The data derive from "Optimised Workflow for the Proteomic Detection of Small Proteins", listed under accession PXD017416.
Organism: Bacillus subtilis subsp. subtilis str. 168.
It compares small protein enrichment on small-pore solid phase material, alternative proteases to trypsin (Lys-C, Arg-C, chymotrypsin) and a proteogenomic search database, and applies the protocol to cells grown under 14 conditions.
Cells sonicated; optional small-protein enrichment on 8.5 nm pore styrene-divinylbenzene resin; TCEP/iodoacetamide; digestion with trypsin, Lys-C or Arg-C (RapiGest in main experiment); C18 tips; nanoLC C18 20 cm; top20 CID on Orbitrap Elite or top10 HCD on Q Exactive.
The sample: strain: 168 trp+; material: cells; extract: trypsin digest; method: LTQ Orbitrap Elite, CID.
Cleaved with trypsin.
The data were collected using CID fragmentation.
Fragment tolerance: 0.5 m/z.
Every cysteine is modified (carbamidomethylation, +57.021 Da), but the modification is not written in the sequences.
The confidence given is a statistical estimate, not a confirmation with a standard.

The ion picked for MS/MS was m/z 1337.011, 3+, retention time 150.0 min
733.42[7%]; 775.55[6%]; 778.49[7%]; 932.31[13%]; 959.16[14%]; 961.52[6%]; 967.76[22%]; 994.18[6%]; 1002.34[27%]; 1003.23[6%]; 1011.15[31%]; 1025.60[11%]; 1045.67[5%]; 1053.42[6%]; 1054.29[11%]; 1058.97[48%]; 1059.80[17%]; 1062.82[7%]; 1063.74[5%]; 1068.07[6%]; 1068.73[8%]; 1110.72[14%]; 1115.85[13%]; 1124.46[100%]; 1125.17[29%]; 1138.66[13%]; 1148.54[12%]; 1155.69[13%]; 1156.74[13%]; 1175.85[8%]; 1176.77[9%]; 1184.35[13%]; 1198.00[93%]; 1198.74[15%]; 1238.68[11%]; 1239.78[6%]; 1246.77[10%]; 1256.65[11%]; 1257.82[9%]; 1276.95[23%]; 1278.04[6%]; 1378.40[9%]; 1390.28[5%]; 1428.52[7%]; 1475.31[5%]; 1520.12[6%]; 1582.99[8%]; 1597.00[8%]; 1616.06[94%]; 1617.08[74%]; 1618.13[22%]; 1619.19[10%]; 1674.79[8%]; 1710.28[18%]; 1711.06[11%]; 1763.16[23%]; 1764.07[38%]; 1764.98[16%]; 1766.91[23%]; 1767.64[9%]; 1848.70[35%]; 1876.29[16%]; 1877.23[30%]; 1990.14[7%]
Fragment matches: 775.55 y7+; 1062.82 y10+ +SEA; 1175.85 y11+ +I; 1276.95 y12+ +T; 1616.06 y15+ +PEL; 1763.16 y16+ +F; 1876.29 y17+ +L; 778.49 b7+; 1155.69 b10+ +TYL; 1256.65 b11+ +T; 1597.00 b14+ +PNE; 932.31 b16++ +HE; 967.76 b17++ +A; 1011.15 b18++ +S; 1124.46 b20++ +IL; 1198.00 b21++ +F; 1674.79 b30++; 1710.28 b31++ +A; 1045.67 y10-NH3+; 1025.60 b9-NH3+; 1238.68 b11-H2O+; 1002.34 b18-H2O++; 1058.97 b19-H2O++; 1138.66 b10-NH3+ or y21++; 1063.74 y10+ M+1; 1257.82 b11+ M+1; 1278.04 y12+ M+1; 1617.08 y15+ M+1
Match: [Gln->pyro-Glu]-QETIDHATYLTPNEHEASILFPELTISEALALYPAK, secure
Mods: cyclisation to pyroglutamate on the N-terminus
Molecular formula: C183H278N42O59
Calculated monoisotopic mass: 4008.0044 Da
Backbone bonds with an ion: 16 of 35
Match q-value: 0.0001
Species: Bacillus subtilis
Observed mass: 4008.011 Da